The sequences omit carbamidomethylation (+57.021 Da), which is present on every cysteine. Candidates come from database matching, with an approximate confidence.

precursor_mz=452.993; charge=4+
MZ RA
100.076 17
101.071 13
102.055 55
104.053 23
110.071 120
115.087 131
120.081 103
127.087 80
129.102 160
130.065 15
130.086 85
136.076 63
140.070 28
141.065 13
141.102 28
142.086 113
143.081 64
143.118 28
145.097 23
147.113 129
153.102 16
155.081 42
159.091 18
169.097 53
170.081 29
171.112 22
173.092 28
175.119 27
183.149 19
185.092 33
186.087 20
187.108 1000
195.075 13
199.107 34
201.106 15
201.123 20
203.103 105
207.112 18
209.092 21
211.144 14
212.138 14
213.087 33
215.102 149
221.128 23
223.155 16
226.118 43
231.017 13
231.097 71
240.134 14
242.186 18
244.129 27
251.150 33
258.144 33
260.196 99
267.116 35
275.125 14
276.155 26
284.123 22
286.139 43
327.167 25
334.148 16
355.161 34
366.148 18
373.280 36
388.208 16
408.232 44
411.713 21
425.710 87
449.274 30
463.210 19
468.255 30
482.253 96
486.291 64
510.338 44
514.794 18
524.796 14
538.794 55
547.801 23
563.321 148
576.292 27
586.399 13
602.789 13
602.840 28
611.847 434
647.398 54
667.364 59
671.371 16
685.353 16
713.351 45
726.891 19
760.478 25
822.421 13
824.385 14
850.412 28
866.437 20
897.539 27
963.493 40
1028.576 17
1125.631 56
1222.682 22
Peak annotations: 102.055 (E immonium), 104.053 (M immonium), 110.071 (H immonium), 115.087 (int AA-CO), 129.102 (y1-H2O+), 130.086 (y1-NH3+), 143.081 (int AA), 143.118 (int VA-CO), 145.097 (int AT-CO), 147.113 (y1+), 155.081 (int AT-H2O), 171.112 (int VA), 173.092 (int AT), 187.108 (a2+), 203.103 (int TE-CO), 213.087 (int TE-H2O), 215.102 (b2+), 223.155 (int HL-CO), 226.118 (int AAT-H2O), 231.097 (int TE), 242.186 (y2-H2O+), 244.129 (int AAT), 251.150 (int HL), 258.144 (a3+), 260.196 (y2+), 275.125 (int HH), 286.139 (b3+), 373.280 (y3+), 388.208 (int HLH), 408.232 (y10+++), 449.274 (y7++), 463.210 (int PPMH), 510.338 (y4+), 514.794 (y8++), 563.321 (y9++), 576.292 (int PPMHL), 611.847 (y10++), 647.398 (y5+), 667.364 (y11-H2O++), 713.351 (int PPMHLH), 726.891 (y12++), 760.478 (y6+), 897.539 (y7+), 1028.576 (y8+), 1125.631 (y9+), 1222.682 (y10+)
Proposed peptide: DVAATEPPMHLHHLLK
Conf.: 0.99
Modifications: none; Theoretical neutral mass: 1807.9403 Da; Explained intensity: 69%; Bond coverage: 13 of 15; Measured neutral mass: 1807.943 Da

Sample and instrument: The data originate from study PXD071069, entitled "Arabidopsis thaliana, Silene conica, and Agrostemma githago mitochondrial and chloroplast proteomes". Conditions of this sample: organism: Arabidopsis thaliana; strain: Col-0; material: purified chloroplasts from rosette leaves; time: about 9 weeks after sowing; medium: potting mix, short day (10 h light); extract: PreOmics iST lysis, S-trap tryptic digest. The proteins underwent trypsin digestion. Instrument and fragmentation method: Q Exactive HF, HCD.